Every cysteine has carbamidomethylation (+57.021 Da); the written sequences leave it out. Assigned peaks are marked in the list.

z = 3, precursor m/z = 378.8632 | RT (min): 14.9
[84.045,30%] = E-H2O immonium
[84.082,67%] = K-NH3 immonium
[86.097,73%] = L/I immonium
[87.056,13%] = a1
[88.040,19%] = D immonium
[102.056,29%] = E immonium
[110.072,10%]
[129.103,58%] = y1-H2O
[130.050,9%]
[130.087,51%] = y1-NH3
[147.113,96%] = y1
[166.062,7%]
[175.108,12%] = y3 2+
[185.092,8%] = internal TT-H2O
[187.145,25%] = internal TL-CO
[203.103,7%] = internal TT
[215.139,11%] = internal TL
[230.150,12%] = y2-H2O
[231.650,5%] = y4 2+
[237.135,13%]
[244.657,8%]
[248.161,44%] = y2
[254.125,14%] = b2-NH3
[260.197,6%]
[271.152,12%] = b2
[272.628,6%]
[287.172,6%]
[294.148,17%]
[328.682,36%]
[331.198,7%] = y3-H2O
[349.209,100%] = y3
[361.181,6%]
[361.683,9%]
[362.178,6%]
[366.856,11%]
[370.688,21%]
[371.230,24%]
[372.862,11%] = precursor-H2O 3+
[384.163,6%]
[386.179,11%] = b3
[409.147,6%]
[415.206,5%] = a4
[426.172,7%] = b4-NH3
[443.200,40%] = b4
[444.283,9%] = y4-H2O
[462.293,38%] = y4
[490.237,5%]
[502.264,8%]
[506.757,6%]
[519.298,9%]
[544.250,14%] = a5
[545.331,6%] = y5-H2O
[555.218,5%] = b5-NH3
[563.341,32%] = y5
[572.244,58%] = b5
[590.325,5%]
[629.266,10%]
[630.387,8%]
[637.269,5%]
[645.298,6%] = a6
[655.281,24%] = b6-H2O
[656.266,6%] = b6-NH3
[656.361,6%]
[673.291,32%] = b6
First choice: NRDGETLTTK
Confidence in the match: 99%
Share of listed intensity explained: 79%
Bond coverage: 8 of 9
From protein: Adrenodoxin, mitochondrial (Fdx1, P46656)
Neutral mass: 1133.568 Da
Residues whose order the peaks leave open: N1-R2

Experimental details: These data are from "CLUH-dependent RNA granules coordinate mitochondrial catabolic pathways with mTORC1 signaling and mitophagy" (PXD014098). The origin of the sample is Mus musculus. Digestion: trypsin. The peptide ions were fragmented by HCD; the mass spectrometer was Q Exactive.